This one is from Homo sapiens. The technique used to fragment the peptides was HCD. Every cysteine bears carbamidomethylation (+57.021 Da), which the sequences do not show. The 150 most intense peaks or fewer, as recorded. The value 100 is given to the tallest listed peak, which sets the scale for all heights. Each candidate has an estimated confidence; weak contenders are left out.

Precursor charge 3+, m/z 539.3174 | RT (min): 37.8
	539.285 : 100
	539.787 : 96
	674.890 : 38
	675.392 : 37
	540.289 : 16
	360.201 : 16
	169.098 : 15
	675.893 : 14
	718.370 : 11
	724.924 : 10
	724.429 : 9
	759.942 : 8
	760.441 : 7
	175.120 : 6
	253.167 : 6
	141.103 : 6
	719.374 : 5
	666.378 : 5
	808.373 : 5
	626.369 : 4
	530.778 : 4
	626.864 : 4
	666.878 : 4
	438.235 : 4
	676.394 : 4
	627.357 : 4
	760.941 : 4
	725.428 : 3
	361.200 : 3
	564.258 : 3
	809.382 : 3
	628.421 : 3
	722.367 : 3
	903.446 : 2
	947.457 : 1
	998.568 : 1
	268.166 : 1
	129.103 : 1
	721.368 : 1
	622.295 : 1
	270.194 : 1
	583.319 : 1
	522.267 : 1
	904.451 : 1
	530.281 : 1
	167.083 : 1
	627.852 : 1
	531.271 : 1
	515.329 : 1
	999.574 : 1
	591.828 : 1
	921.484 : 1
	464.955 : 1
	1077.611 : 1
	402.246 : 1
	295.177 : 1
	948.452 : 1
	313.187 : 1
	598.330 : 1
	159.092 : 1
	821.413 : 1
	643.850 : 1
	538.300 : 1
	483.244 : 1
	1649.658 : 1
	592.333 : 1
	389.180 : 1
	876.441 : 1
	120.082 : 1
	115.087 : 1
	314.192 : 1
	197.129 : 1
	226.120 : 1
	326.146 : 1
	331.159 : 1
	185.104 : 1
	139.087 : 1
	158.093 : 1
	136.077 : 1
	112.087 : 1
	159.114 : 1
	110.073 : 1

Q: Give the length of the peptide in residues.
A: The peptide is 15 residues long.

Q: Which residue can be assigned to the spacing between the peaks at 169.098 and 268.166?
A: Between the peaks lies a gap of 99.068, matching valine (V), for which the residue mass is 99.068.

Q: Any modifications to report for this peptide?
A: No, there is none to report.

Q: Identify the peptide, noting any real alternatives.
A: PAVPPRPSADLILNR
Conf.: 99%

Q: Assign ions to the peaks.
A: imm. R-NH3 at 112.087, a2 at 141.103, y1-NH3 at 158.093, b2 at 169.098, y1 at 175.120, internal VP at 197.129, b3 at 268.166, y3 at 402.246, y4 at 515.329, y11 2+ at 626.369, y5 at 628.421, y12-NH3 2+ at 666.378, y12-NH3 2+ 13C at 666.878, y12 2+ at 674.890, y12 2+ 13C at 675.392, y12 2+ 13C2 at 675.893, y12 2+ 13C3 at 676.394, y13 2+ at 724.429, y13 2+ 13C at 724.924, y13 2+ 13C2 at 725.428, y14 2+ at 759.942, y14 2+ 13C at 760.441, y14 2+ 13C2 at 760.941, y9 at 998.568, y9 13C at 999.574

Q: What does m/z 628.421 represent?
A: The annotation at m/z 628.421 is y5, which stands for the last 5 residues (LILNR), charge 1+.

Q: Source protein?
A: Putative neutrophil cytosol factor 1B (NCF1B, A6NI72), residues 364 to 378; number of other genes with the same peptide: 2.